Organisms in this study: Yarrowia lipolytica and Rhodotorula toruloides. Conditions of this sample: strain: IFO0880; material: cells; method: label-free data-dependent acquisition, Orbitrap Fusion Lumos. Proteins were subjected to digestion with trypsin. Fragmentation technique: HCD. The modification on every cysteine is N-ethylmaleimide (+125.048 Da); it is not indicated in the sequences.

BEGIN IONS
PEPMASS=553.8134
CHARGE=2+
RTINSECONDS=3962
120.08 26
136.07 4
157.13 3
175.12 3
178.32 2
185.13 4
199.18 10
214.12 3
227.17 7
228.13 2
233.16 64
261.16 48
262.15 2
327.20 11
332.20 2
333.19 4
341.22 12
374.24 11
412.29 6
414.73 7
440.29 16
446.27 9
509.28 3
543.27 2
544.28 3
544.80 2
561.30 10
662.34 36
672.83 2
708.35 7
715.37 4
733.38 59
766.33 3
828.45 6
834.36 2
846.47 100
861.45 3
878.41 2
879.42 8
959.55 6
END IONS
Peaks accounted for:
175.12,y1
262.15,y2
333.19,y3
446.27,y4
561.30,y5
662.34,y6
733.38,y7
846.47,y8
959.55,y9
261.16,b2
374.24,b3
715.37,y7-H2O
828.45,y8-H2O
414.73,y8-H2O²⁺
233.16,a2
544.80,prec-H2O²⁺
157.13,internal-LA-CO
185.13,internal-LA
199.18,internal-LL-CO
227.17,internal-LL
120.08,immonium F
Ranking:
1. FLLATDLASR (99%)
Chemical formula: C50H83N13O15; Calculated monoisotopic mass: 1105.6132 Da; Explained intensity: 82%; Backbone bonds with an ion: 9 of 9; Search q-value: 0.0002; Neutral mass: 1105.612 Da; Stretches of unproven order: none